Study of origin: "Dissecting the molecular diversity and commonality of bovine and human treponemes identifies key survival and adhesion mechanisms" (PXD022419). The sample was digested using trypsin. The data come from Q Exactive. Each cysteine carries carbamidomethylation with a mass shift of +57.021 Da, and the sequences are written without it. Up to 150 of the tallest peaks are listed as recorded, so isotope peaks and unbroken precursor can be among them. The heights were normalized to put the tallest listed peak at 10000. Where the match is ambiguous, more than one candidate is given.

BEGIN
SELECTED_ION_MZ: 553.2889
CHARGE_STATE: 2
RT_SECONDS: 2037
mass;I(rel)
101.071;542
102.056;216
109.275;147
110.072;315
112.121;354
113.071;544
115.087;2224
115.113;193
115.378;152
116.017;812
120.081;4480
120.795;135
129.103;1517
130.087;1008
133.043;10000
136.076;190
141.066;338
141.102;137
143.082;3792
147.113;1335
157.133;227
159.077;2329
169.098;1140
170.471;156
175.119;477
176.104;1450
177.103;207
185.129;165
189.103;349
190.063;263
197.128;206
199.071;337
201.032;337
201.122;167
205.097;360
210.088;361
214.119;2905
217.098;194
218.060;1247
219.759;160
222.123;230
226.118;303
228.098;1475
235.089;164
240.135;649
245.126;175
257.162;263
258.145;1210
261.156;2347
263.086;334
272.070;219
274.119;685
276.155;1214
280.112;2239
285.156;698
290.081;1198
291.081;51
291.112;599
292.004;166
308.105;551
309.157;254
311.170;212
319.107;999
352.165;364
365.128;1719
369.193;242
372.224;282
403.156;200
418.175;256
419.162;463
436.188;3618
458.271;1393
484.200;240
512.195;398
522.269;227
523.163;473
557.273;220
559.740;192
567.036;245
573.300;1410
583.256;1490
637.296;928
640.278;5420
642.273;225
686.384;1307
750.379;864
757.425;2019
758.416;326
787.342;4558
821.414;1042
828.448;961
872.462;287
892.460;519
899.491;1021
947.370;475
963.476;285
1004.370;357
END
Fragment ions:
a2	115.09
b2	143.08
y1	175.12
b3	214.12
y2-NH3	245.13
a4	257.16
b4	285.16
y4-CH4SO	458.27
y4	522.27
y5-CH4SO	573.30
y5	637.30
y6-CH4SO	686.38
y6	750.38
y7-CH4SO	757.43
y7	821.41
y8	892.46
y9-CH4SO	899.49
y9	963.48
Sequence: AAAAALDM[Oxidation]LSR
Estimated probability: 99%
Competing matches: none close
Modifications: oxidation on M8 | Bond coverage: 7 of 10 | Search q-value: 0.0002 | Residues whose order the peaks leave open: M8-S10
Probable co-eluting peptide: TGCFGFCEK, 2+, precursor 553.23. Ions: y1 147.11, b2 159.08, y2 276.16, b3 319.11, y3 436.19, y4 583.26, y5 640.28, y6 787.34, y7 947.37